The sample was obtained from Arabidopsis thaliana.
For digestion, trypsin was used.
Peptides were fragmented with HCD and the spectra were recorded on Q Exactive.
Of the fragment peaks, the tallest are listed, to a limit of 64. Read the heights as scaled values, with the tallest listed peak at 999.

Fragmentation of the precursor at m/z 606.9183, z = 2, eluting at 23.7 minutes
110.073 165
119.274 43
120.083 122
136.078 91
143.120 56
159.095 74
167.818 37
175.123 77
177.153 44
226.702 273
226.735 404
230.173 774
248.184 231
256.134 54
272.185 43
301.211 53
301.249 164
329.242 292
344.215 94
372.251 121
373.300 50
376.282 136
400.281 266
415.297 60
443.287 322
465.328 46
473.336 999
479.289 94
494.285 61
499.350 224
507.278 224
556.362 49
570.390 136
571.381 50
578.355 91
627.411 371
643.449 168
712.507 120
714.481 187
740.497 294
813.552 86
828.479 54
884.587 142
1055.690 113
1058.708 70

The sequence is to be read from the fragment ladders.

The precursor ion (m/z 606.9183, charge 2+) has a neutral mass of 1211.822 Da.

y ladder as read from the C-terminus, with water plus a proton (19.018) as the base:
y1 376.282: +357.264 = K(+229.16)
y2 473.336: +97.054 = P
y4 643.449: +170.113 = a gap that may be A + V, or G + L/I (this step gives no order)
y5 714.481: +71.032 = A
y6 813.552: +99.071 = V
y7 884.587: +71.035 = A
Last y ion to MH+: 328.24 = V with the terminal +229.16

b series, read from the N-terminus, starting from a proton (1.007):
b1 329.242: +328.235 = V with the terminal +229.16
b2 400.281: +71.039 = A
b3 499.350: +99.069 = V
b4 570.390: +71.040 = A
b5 627.411: +57.021 = G
b6 740.497: +113.086 = L/I
The whole peptide (MH+ - H2O) lies 454.32 above the last b ion, matching a gap that may be K(+229.16) + P (this step gives no order)

The peptide assignment is [TMT6plex]-VAVAGIPK[TMT6plex], for which the calculated mass is 1211.801 Da. Caveat: nothing in these steps tells L from I.

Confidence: firm, 99%
Interpreted peaks: 473.336 -> y2 | 230.173 -> whole tag | 627.411 -> b5 | 740.497 -> b6 | 329.242 -> b1 | 400.281 -> b2 | 499.350 -> b3 | 714.481 -> y5 | 643.449 -> y4 | 301.249 -> a1 | 884.587 -> y7 | 376.282 -> y1 | 570.390 -> b4 | 712.507 -> a6 | 813.552 -> y6